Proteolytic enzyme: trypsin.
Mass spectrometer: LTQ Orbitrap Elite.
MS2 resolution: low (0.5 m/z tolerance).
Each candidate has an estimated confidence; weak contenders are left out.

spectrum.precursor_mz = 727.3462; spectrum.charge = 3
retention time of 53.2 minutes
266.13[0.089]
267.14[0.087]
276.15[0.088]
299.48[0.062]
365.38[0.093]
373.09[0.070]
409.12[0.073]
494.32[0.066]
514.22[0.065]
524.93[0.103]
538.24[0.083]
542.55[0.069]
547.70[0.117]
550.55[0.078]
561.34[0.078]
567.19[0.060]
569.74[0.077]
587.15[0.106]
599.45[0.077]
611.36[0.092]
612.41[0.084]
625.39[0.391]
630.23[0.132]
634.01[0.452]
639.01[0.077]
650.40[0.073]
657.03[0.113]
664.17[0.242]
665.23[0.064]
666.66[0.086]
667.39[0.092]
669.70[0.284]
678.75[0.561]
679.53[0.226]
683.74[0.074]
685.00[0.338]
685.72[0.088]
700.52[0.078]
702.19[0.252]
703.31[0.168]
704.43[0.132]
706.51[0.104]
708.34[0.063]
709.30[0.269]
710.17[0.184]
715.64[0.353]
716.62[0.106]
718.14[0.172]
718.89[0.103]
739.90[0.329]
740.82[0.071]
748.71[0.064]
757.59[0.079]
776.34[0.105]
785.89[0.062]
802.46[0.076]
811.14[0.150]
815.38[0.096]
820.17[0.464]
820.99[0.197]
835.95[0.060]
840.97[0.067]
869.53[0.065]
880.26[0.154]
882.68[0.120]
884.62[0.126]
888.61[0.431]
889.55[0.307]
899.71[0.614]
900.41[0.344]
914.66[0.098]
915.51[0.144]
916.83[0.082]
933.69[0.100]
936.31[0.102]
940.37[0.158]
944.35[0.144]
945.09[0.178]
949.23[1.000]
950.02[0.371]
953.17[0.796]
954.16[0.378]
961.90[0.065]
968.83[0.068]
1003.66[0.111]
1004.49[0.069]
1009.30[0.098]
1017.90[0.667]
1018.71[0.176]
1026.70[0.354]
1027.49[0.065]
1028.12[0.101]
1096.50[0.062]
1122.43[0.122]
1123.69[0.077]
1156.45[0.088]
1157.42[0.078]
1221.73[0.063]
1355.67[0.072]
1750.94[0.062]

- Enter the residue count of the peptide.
  17 residues in total.

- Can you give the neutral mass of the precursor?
  2179.017 Da = 3 × (m/z − 1.00728).

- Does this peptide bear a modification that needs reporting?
  Yes, as follows: carbamidomethylation on C5.

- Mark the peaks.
  611.36 (y5+); 634.01 (y10++); 739.90 (y12++ +PD); 820.17 (y13++ +C(+57.02)); 888.61 (y14++ +H); 953.17 (y15++ +E); 276.15 (b2+ +FQ); 702.19 (b5+ +EHC(+57.02)); 1156.45 (b9+); 657.03 (b10++ +R); 899.71 (b14++); 949.23 (b15++ +V); 1017.90 (b16++ +H); 266.13 (y2-H2O+); 494.32 (y4-H2O+); 811.14 (y13-H2O++); 569.74 (b9-H2O++); 776.34 (b12-H2O++); 678.75 (b16+++ or y16+++); 1157.42 (b9+ isotope)

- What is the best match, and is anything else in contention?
  FQEHC(+57.02)PDLERQEVEVHK (99%)

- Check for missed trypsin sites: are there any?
  1; cleavage was missed after R10.

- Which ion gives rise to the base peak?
  The annotation at m/z 949.23 is b15++, which stands for the first 15 residues (FQEHCPDLERQEVEV), charge 2+.

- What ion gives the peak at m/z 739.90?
  The ion y12++ accounts for m/z 739.90: the last 12 residues (PDLERQEVEVHK), charge 2+.